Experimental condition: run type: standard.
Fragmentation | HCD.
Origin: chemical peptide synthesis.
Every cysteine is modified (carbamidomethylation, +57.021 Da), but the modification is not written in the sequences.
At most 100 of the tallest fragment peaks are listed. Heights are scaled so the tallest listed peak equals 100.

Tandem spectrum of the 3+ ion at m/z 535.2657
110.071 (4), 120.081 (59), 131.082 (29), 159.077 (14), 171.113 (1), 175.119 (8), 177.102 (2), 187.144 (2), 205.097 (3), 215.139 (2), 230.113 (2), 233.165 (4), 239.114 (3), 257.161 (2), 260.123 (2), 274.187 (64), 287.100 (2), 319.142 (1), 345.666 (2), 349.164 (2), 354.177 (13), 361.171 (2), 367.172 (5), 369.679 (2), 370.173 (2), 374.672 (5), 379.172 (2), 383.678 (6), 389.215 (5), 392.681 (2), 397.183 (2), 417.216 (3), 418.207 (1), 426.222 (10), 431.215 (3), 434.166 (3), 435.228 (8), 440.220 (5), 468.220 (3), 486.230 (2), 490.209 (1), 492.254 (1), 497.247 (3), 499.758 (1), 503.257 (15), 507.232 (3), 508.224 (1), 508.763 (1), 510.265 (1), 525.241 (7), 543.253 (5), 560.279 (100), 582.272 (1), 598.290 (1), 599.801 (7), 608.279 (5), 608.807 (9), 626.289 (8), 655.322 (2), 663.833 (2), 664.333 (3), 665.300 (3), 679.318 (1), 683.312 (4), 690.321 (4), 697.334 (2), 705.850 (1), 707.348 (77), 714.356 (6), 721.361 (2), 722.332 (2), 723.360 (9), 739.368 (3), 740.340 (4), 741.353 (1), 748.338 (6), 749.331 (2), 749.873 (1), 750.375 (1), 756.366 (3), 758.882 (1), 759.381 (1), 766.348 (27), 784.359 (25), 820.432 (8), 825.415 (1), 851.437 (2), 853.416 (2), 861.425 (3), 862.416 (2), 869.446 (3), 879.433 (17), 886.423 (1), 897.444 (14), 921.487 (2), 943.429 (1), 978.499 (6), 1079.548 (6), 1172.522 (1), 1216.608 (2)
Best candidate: SATQHTGTLFGNDVR
How sure: 99%
Modified residues: none
Calculated monoisotopic mass: 1602.7750 Da
Precursor mass error: +0.1 ppm
Share of listed intensity explained: 87%
Bond coverage: 14 of 14
Precursor neutral mass: 1602.775 Da
Fragment matches: 110.071 [imm. H], 120.081 [imm. F], 131.082 [a2], 159.077 [b2], 175.119 [y1], 177.102 [int. FG-CO], 187.144 [int. TL-CO], 205.097 [int. FG], 215.139 [int. TL], 230.113 [int. TQ], 239.114 [int. HT], 257.161 [y2-NH3], 260.123 [b3], 274.187 [y2], 287.100 [int. GND], 319.142 [int. FGN], 345.666 [y6-NH3++], 349.164 [int. TQH-H2O], 354.177 [y6++], 367.172 [int. TQH], 370.173 [b4-H2O], 383.678 [b8-H2O++], 389.215 [y3], 392.681 [b8++], 397.183 [int. HTGT], 434.166 [int. FGND], 440.220 [b9-H2O++], 468.220 [int. TQHT], 486.230 [y4-NH3], 497.247 [a5], 503.257 [y4], 507.232 [b5-H2O], 525.241 [b5], 543.253 [y5-NH3], 560.279 [y5], 598.290 [a6], 599.801 [y11-H2O++], 608.279 [b6-H2O], 608.807 [y11++], 626.289 [b6], 663.833 [y12-H2O++], 664.333 [y12-H2O++ iso1], 665.300 [b7-H2O], 683.312 [b7], 690.321 [y6-NH3], 707.348 [y6], 714.356 [y13-H2O++], 723.360 [y13++], 749.873 [y14-H2O++], 750.375 [y14-H2O++ iso1], 756.366 [a8], 758.882 [y14++], 759.381 [y14++ iso1], 766.348 [b8-H2O], 784.359 [b8], 820.432 [y7], 869.446 [a9], 879.433 [b9-H2O], 897.444 [b9], 921.487 [y8], 978.499 [y9], 1079.548 [y10], 1216.608 [y11]